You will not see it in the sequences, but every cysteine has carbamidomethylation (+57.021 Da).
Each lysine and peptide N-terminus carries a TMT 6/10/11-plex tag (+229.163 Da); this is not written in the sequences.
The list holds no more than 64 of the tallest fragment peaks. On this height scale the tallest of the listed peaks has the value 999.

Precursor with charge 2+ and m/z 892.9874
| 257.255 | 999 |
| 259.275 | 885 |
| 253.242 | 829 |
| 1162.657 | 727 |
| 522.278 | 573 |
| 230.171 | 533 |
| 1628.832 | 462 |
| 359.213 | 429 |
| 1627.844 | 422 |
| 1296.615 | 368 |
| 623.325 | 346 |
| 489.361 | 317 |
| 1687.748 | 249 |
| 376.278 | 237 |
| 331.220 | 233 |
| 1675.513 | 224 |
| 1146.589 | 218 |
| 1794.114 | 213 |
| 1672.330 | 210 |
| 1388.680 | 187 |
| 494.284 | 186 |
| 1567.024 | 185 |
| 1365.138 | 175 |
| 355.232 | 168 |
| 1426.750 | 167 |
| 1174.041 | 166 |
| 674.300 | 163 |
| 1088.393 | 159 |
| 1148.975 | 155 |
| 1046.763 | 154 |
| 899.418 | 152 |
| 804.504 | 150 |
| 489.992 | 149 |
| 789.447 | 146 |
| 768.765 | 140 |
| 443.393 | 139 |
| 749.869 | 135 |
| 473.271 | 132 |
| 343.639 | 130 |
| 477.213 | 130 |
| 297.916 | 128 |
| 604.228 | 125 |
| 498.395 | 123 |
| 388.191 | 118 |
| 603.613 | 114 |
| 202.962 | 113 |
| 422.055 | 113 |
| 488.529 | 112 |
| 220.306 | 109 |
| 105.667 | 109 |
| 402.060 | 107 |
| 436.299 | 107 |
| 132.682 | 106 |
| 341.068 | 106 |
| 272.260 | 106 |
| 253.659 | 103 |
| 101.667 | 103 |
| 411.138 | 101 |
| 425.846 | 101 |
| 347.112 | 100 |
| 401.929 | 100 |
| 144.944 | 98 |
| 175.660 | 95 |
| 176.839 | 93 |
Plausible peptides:
1) EYTPSSSSIDIK [very high, 99%]
Source protein: Staphylococcal nuclease domain-containing protein 1 (MGAL_10B092222A, A0A8B6CGD1)
Location: 380-391
Species: Mytilus galloprovincialis
Neutral mass: 1783.960 Da
Fragment annotation: y9 at 1162.657 | b2 at 522.278 | intact tag at 230.171 | b1 at 359.213 | b10 at 1296.615 | b3 at 623.325 | y2 at 489.361 | y1 at 376.278 | a1 at 331.220 | a2 at 494.284 | y5 at 804.504

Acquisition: Sample organism: Mytilus galloprovincialis. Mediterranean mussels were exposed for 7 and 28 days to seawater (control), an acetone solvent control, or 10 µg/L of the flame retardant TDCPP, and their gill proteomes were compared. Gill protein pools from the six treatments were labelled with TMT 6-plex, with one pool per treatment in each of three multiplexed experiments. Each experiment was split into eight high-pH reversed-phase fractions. Sample conditions: run type: fraction series; material: gills; mixed conditions: control, solvent control (acetone) and TDCPP 10 µg/L at 7 and 28 days; extract: high pH reversed-phase peptide fraction; fraction: fraction 3. Digest: trypsin. Measurements were performed with LTQ Orbitrap Elite as the instrument.